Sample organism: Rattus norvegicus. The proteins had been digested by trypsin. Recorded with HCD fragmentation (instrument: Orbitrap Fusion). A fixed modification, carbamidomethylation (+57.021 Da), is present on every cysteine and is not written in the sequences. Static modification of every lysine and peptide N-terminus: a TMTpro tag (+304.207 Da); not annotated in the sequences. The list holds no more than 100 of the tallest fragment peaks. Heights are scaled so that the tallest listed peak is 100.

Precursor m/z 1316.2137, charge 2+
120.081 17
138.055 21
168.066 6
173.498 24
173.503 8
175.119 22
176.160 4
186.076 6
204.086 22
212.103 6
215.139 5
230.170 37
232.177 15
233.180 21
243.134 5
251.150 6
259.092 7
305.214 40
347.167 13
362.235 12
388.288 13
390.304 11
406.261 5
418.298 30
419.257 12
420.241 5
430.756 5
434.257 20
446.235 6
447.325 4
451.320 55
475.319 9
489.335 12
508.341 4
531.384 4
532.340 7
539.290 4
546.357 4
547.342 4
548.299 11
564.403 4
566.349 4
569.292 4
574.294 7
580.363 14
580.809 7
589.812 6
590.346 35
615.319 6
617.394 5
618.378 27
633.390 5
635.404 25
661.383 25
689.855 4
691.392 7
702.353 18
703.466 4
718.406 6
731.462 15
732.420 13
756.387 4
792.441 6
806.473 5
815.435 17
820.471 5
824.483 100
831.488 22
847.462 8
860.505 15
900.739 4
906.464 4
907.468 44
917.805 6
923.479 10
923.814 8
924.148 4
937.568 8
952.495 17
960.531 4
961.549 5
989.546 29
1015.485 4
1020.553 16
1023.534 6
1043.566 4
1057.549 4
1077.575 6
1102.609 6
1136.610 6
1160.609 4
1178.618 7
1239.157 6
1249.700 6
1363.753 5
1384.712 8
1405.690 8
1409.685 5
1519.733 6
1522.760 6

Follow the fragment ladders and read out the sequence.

Precursor m/z 1316.2137, charge 2+, neutral mass 2630.413 Da.

We read the y series from the C-terminus, starting from water plus a proton (19.018):
y1 451.320: +432.302 = K(+304.21)
y2 580.363: +129.043 = E
y4 824.483: +244.120 = a gap that could be F + P, or L/I + M
y5 937.568: +113.085 = L/I
Last y ion to MH+: 1693.85 = a gap, not read here

The b ions, taken from the N-terminus, build up from a proton (1.007):
b1 362.235: +361.228 = G with the terminal +304.21
b2 475.319: +113.084 = L/I
b3 590.346: +115.027 = D
b4 691.392: +101.046 = T
b5 792.441: +101.049 = T
b6 907.468: +115.027 = D
b7 1020.553: +113.085 = L/I
b8 1077.575: +57.022 = G
b9 1178.618: +101.043 = T
b11 1409.685: +231.067 = a gap that could be A + C(+57.02)
b12 1522.760: +113.075 = L/I

b 1522.760 plus y 937.568 differs from the neutral mass plus two protons by 172.10 = a gap that could be A + T

Result: GLDTTDLGT<gap 231.067>L<gap 172.10>L<gap 244.120>EK, incomplete where a mass is shown. I and L are not distinguished.

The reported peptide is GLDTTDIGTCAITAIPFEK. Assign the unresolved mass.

Gap 231.067 -> C(cam)A (231.068)
Gap 172.10 -> TA (172.085)
Gap 244.120 -> PF (244.121)
Calculated mass 2630.412 Da; observed 2630.413 Da.

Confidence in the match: 0.99
Peaks accounted for: immonium F = 120.081, cleaved tag = 305.214, b1+ = 362.235, a2+ = 447.325, y1+ = 451.320, b2+ = 475.319, y2+ = 580.363, b3+ = 590.346, b4+ = 691.392, y10-H2O++ = 718.406, b5+ = 792.441, y4-H2O+ = 806.473, y4+ = 824.483, b6+ = 907.468, y5+ = 937.568, b7+ = 1020.553, b8+ = 1077.575, b9-H2O+ = 1160.609, b9+ = 1178.618, b11+ = 1409.685, b12+ = 1522.760